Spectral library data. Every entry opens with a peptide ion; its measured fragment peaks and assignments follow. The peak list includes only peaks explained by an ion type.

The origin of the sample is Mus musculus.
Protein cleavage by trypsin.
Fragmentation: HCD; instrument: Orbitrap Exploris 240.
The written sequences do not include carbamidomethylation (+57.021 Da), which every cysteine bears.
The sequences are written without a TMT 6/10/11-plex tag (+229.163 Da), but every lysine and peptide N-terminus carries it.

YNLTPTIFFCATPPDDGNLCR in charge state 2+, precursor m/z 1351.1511
175.118[13%] [y1]
230.170[40%] [tag ion]
318.122[6%] [y2-17]
335.149[4%] [y2]
365.238[13%] [a1]
393.233[29%] [b1]
425.165[5%] [int(PPDD)]
479.280[9%] [a2]
507.275[69%] [b2]
545.248[5%] [y4-17]
592.364[40%] [a3]
619.297[100%] [y5]
620.359[58%] [b3]
693.412[20%] [a4]
703.397[8%] [b4-18]
721.406[73%] [b4]
734.323[46%] [y6]
891.515[4%] [a6]
919.507[16%] [b6]
946.402[5%] [y8]
1004.597[7%] [a7]
1014.580[5%] [b7-18]
1026.429[15%] [y9-17]
1032.590[15%] [b7]
1043.455[41%] [y9]
1144.505[6%] [y10]
1179.662[7%] [b8]
1215.539[6%] [y11]
1375.568[6%] [y12]
1522.644[4%] [y13]
1523.638[5%] [y13 M+1]
1658.849[4%] [b12]
1669.708[11%] [y14]
1980.892[9%] [y17]
1981.895[13%] [y17 M+1]
Certainty: very strong, 99%